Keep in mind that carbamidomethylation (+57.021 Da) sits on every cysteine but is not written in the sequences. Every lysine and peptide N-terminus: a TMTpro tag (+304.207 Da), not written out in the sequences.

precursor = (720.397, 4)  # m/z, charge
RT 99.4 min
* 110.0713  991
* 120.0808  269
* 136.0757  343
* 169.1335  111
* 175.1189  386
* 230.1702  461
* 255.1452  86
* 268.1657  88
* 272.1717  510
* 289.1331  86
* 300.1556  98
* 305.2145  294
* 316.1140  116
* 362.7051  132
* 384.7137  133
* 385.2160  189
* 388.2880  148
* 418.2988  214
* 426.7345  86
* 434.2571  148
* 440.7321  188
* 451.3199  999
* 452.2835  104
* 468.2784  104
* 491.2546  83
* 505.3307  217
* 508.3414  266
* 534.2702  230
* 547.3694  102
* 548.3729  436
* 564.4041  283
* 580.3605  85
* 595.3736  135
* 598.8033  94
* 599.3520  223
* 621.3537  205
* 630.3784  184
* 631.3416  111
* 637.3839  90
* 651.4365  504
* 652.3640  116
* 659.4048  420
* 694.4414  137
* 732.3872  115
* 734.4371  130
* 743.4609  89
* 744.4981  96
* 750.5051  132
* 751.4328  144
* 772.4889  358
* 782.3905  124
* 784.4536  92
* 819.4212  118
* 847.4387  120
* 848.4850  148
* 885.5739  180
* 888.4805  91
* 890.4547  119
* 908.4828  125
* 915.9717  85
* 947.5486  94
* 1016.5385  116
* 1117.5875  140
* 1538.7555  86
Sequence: LSPGIIYHCDLTKEELEPR, 99%
Modifications: only the fixed ones; Formula: C116[13C]14H210N28[15N]4O38S; Share of listed intensity explained: 34%; Cleavages seen: 9 of 18; Species: Homo sapiens; Residues whose order the peaks leave open: P3-G4, C9-E17
Identified fragments:
imm H	110.07
y2	272.17
b4	659.40
y1	175.12
b5	772.49
imm Y	136.08
tag ion	305.21
b2	505.33
b1	418.30
b6	885.57
y11(2+)	847.44
a5	744.50
PGI internal	268.17
y2-NH3	255.15
y12(2+)	915.97

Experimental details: The sample comes from Homo sapiens. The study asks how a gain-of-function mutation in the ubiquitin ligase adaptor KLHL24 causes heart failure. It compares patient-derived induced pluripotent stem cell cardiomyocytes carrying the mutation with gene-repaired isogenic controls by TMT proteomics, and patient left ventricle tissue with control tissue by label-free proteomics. Digestion enzyme: trypsin. MS2 spectra: HCD, acquired on Orbitrap Exploris 480.